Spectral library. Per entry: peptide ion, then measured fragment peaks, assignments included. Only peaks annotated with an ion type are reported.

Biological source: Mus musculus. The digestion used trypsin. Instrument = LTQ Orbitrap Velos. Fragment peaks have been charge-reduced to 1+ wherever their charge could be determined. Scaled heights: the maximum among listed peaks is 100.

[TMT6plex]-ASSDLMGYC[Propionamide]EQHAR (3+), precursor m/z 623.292
104.053[37.3%] Imm-M
110.071[5.4%] Imm-H
136.076[51.3%] Imm-Y
175.119[8.8%] y_1
189.070[1.9%] int(MG)
192.112[2.0%] y_3++
246.156[11.5%] y_2
301.209[2.8%] b_1
366.191[2.6%] y_3-NH3
383.215[10.7%] y_3
399.172[4.0%] y_6-NH3++
457.262[2.1%] b_3-H2O
475.276[1.7%] b_3
511.274[14.9%] y_4
583.252[3.5%] y_9++
590.299[100.0%] b_4
640.317[24.0%] y_5
675.391[3.1%] a_5
703.384[84.0%] b_5
797.340[5.5%] y_6-NH3
806.430[2.2%] a_6
814.364[66.1%] y_6
834.426[18.9%] b_6
891.448[43.5%] b_7
977.427[23.2%] y_7
1017.421[4.0%] y_8-NH3
1026.517[4.2%] a_8
1034.449[76.5%] y_8
1054.512[5.2%] b_8
1165.491[12.7%] y_9
1867.862[2.8%] parent
Est. probability: 99%